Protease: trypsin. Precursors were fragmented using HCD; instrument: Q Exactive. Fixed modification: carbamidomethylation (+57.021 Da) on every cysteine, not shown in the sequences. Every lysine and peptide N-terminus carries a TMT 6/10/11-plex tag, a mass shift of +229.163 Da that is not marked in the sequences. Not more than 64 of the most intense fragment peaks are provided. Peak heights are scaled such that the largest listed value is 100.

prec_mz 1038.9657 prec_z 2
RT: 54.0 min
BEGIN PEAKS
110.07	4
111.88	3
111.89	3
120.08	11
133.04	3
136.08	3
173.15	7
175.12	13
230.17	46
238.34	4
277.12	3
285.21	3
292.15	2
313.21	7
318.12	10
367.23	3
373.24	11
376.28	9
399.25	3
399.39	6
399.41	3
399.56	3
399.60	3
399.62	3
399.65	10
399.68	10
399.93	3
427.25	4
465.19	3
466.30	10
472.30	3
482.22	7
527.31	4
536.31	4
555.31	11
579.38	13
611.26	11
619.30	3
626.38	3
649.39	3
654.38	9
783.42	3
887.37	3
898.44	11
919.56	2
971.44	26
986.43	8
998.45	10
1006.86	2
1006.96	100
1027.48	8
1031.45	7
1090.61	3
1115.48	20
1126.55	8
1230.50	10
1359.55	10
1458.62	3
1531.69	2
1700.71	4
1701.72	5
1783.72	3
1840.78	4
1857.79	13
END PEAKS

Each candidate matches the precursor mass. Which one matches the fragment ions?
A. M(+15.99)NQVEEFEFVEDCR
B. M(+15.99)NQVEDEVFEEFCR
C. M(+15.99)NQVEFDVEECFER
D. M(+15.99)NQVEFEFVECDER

B

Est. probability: 0.99
Peak assignments: 120.08 -> F immonium, 133.04 -> C(cam) immonium, 175.12 -> y1, 230.17 -> intact tag, 318.12 -> y2-NH3, 427.25 -> b2-CH4SO, 465.19 -> y3-NH3, 482.22 -> y3, 555.31 -> b3-CH4SO, 611.26 -> y4, 619.30 -> b3, 654.38 -> b4-CH4SO, 783.42 -> b5-CH4SO, 887.37 -> y6, 898.44 -> b6-CH4SO, 986.43 -> y7, 1006.96 -> precursor-CH4SO 2+, 1027.48 -> b7-CH4SO, 1115.48 -> y8, 1126.55 -> b8-CH4SO, 1230.50 -> y9, 1359.55 -> y10, 1458.62 -> y11, 1700.71 -> y13, 1701.72 -> y13 iso1